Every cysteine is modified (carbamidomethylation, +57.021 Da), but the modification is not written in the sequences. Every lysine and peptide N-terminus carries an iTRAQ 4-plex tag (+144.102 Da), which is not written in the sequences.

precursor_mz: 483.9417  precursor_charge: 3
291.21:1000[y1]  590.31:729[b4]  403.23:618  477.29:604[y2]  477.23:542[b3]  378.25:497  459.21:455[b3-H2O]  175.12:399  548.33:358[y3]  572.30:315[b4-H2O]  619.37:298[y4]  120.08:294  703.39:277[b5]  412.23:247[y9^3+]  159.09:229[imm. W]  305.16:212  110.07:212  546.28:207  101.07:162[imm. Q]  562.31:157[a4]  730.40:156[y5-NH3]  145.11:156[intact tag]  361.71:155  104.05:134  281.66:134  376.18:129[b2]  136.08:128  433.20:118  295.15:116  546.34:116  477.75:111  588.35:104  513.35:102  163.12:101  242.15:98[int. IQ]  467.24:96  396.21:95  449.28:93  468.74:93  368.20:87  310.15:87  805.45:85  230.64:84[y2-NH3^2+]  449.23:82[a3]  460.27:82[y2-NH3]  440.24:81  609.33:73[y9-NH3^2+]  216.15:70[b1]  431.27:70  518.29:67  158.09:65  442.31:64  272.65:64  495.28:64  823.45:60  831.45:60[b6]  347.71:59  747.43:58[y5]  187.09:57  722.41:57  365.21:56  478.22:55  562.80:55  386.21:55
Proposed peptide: ACTIIQAAWK - 0.99
Molecular formula: C60[13C]6H108N16[15N]2O16S
Theoretical neutral mass: 1448.8053 Da
Explained intensity: 55%
Bonds covered: 9 of 9
Protein match: IQ domain-containing protein N (Iqcn, A0A1D5RMD1)
Observed mass: 1448.803 Da
Order taken from the database: none

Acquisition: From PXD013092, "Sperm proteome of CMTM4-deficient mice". The sample derives from Mus musculus. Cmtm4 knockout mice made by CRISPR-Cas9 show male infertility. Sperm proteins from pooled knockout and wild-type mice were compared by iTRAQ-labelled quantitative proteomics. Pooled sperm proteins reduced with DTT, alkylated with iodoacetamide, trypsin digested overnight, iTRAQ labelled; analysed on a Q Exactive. Experimental condition: material: sperm; itraq mix: Cmtm4 knockout and wild type. Digested with trypsin. Which instrument? Q Exactive.